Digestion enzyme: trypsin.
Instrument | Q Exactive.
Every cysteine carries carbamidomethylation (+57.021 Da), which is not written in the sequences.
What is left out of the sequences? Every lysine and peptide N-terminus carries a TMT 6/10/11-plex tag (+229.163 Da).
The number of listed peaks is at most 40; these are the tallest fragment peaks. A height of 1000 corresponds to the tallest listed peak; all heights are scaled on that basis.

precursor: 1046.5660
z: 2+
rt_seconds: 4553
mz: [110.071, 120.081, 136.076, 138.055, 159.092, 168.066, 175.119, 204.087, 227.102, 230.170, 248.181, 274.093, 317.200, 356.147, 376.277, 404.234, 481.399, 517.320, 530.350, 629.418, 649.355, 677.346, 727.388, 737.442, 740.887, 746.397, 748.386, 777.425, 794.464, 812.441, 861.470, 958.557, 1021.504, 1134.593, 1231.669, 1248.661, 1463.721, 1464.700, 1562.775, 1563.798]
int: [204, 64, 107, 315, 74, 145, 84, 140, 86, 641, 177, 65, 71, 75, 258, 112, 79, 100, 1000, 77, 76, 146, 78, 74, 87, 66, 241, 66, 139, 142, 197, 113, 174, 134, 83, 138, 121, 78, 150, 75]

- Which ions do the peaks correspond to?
  y1 = 376.277, y3 = 530.350, y4 = 629.418, y8 = 958.557, y10 = 1231.669, b1 = 317.200, b2 = 404.234, b3 = 517.320, b4 = 677.346, b5 = 748.386, b6 = 861.470, b7 = 1021.504, b8 = 1134.593, b12 = 1463.721, b13 = 1562.775, a4 = 649.355, intact tag = 230.170

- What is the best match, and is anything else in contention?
  SSLCALCIGSANVPGK (0.99)

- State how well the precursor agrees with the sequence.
  m/z (calc) = 1046.5684; error = -2.3 ppm.

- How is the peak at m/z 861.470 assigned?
  Identity of m/z 861.470: b6 - the first 6 residues (SSLCAL), charge 1+.

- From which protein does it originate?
  Serotransferrin (INHCA, A0A8C0TKF4), residues 566 to 581; it is shared, with other genes numbering 1.

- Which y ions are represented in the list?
  y1, y3, y4, y8 and y10.